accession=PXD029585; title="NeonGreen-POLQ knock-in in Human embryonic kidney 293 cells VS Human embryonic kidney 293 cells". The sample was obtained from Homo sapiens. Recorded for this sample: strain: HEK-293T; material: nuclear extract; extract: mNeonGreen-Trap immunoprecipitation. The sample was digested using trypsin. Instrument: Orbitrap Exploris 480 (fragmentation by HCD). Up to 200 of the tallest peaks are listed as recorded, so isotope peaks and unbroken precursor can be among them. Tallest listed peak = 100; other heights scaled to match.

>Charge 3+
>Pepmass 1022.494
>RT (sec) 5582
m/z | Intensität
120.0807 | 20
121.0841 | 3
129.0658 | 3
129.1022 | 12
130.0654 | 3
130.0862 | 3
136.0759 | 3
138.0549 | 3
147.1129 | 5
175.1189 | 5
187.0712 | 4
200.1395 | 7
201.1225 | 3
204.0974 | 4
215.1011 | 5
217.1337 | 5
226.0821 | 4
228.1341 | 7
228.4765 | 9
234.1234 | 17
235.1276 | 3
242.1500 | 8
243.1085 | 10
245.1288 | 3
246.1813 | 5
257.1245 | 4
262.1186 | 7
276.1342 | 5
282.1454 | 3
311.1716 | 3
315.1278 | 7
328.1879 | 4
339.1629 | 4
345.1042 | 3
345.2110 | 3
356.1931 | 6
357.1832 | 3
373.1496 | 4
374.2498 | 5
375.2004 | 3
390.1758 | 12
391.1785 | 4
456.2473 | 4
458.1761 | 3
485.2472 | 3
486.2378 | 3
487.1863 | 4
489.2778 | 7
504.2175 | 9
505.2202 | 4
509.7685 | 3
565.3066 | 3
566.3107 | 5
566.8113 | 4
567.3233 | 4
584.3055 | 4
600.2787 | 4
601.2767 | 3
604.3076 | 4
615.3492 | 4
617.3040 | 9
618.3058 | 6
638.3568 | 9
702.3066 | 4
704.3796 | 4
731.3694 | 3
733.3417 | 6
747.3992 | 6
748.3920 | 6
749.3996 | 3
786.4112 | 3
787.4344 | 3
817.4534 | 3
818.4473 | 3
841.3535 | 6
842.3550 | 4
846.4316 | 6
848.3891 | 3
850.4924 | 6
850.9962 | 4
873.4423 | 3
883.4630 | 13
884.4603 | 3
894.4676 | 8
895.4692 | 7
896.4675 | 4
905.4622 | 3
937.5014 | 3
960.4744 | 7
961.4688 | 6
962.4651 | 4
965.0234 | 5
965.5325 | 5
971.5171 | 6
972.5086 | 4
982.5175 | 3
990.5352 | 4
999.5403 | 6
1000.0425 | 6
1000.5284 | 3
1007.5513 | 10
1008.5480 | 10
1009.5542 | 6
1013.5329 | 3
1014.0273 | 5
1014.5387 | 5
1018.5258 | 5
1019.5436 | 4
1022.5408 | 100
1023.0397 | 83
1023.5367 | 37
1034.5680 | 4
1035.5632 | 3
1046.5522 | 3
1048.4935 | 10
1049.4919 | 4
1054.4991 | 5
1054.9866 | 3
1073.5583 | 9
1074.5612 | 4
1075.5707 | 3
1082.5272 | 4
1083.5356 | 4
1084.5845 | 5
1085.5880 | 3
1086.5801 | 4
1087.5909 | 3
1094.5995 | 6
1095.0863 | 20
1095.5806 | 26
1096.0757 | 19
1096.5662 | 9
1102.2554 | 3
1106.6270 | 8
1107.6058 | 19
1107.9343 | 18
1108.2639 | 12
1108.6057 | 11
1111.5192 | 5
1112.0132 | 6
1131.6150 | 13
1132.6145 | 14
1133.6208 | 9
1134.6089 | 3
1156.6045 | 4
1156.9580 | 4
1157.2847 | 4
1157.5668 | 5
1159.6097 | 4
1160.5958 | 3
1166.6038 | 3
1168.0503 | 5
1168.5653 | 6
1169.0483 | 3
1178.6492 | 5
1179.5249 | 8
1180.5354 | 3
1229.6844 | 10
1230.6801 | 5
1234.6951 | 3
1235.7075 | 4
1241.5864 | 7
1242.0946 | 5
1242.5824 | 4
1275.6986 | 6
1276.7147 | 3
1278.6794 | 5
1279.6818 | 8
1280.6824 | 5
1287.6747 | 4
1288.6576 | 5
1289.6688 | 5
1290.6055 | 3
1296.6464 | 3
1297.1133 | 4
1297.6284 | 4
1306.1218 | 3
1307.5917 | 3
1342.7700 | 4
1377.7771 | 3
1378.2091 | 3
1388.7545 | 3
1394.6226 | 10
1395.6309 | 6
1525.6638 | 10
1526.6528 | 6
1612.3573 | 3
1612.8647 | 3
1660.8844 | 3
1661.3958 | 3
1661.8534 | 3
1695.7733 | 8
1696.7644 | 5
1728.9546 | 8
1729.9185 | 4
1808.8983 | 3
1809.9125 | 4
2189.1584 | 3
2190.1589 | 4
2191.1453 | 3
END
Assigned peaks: 147.1129 = y1 +K | 374.2498 = y3 +AR | 489.2778 = y4 +D | 604.3076 = y5 +D | 733.3417 = y6 +E | 846.4316 = y7 +I | 1048.4935 = y9 +SD | 1179.5249 = y10 +M | 1307.5917 = y11 +Q | 1394.6226 = y12 +S | 1525.6638 = y13 +M | 1695.7733 = y15 +GI | 848.3891 = y15^2+ | 1054.4991 = y19^2+ | 1111.5192 = y20^2+ +N | 1168.0503 = y21^2+ +L | 1241.5864 = y22^2+ +F | 215.1011 = b2 +VD | 328.1879 = b3 +L | 456.2473 = b4 +Q | 584.3055 = b5 +Q | 731.3694 = b6 +F | 129.1022 = y1-18 | 130.0862 = y1-17 | 1297.1133 = y23-17^2+ | 356.1931 = int QNL | 375.2004 = int FLN | 120.0807 = imm F | 121.0841 = imm F iso1 | 1049.4919 = y9 iso1 | 1112.0132 = y20^2+ iso1 | 1180.5354 = y10 iso1 | 1242.0946 = y22^2+ iso1 | 1395.6309 = y12 iso1 | 1696.7644 = y15 iso1
Top hit: VDLQQFLNGQNLGIMSQMSDIEDDARK [confident]
PTMs: none
Matched intensity: 16%
Backbone bonds with an ion: 19 of 26
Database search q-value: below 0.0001
Organism: Homo sapiens
Precursor neutral mass: 3064.460 Da
Order taken from the database: V1-D2, G9-L12, G13-I14, S19-D20, A25-R26
Likely also present: NFQNIFPPSATLHLSNIPPSVSEEDLKVLFSSNGGVVK (4+), giving 246.1813 = y2 | 262.1186 = b2 | 390.1758 = b3 | 504.2175 = b4 | 617.3040 = b5 | 747.3992 = y8 | 894.4676 = y9 | 1007.5513 = y10 | 1106.6270 = y11